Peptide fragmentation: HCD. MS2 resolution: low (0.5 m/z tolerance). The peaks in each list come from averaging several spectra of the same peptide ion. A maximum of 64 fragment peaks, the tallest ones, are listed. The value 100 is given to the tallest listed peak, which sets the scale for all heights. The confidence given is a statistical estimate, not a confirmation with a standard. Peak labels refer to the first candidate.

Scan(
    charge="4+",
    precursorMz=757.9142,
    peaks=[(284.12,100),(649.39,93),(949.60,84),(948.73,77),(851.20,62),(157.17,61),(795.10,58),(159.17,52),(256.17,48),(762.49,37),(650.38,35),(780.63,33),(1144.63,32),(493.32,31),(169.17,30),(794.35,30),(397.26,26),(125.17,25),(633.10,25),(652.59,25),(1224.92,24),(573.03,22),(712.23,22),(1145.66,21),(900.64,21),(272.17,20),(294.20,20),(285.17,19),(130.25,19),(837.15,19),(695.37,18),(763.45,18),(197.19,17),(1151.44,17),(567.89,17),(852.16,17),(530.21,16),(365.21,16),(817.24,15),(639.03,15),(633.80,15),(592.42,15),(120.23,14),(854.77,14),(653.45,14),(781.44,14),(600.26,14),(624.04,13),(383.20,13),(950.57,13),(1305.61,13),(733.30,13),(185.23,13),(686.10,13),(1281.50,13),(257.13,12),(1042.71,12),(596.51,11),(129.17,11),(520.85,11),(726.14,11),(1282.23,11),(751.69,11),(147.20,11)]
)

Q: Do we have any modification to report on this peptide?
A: No.

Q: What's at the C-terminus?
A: Lysine, symbol K.

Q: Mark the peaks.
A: 147.20: y1+ +K, 294.20: y2+ +F, 365.21: y3+ +A, 493.32: y5+ +GA, 592.42: y6+ +V, 649.39: y7+ +G, 762.49: y8+ +L, 948.73: y9+ +W, 1144.63: y11+ +PV, 573.03: y11++, 1151.44: y20++, 1224.92: y21++ +F, 1281.50: y22++ +I, 854.77: y22+++, 185.23: b2+ +AI, 794.35: b19+++, 129.17: y1-H2O+, 157.17: a2+, 120.23: F immonium, 159.17: W immonium, 650.38: y7+ M+1, 763.45: y8+ M+1, 1145.66: y11+ M+1

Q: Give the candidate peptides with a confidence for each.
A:
* AIPWIFSWTQTRFHLPVWLGVGAAFK | 0.99

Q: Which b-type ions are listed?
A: b2 and b19.

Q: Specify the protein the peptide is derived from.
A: Phosphoenolpyruvate carboxylase 1 (PEP1, P04711), residues 774 to 799.

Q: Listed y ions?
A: y1, y2, y3, y5, y6, y7, y8, y9, y11, y20, y21 and y22.